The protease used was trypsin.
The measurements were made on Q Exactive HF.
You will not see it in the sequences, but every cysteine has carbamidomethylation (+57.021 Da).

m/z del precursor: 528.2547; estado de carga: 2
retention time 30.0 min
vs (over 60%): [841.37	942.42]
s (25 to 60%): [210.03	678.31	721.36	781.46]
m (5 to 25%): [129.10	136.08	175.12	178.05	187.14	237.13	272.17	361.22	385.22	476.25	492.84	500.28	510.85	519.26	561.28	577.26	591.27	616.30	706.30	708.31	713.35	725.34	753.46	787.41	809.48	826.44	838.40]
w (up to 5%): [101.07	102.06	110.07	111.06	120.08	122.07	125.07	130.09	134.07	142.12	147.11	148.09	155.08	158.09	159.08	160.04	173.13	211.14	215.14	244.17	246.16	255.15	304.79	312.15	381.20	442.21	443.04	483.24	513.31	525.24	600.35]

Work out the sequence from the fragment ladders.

Precursor at m/z 528.2547 and 2+, hence neutral mass 1054.495 Da.

y ions read from the C-terminal end; the starting point is water plus a proton (19.018):
y1 175.12: +156.10 = R
y3 361.22: +186.10 = a gap consistent with S + V
y4 476.25: +115.03 = D
y5 591.27: +115.02 = D
y6 678.31: +87.04 = S
y7 841.37: +163.06 = Y
y8 942.42: +101.05 = T
Delta mass, final y ion to intact peptide (MH+): 113.08 = L/I

That gives LTYSDD[186.10 Da]R; these steps do not settle the rest. Read L as L or I.

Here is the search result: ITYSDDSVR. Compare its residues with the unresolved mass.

186.10: SV, 186.100 by calculation
Whole peptide: calculated 1054.493 Da, measured 1054.495.

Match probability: 0.99
Annotated peaks: 175.12: y1; 361.22: y3; 476.25: y4; 591.27: y5; 678.31: y6; 841.37: y7; 942.42: y8; 215.14: b2; 158.09: y1-NH3; 187.14: a2; 136.08: Imm-Y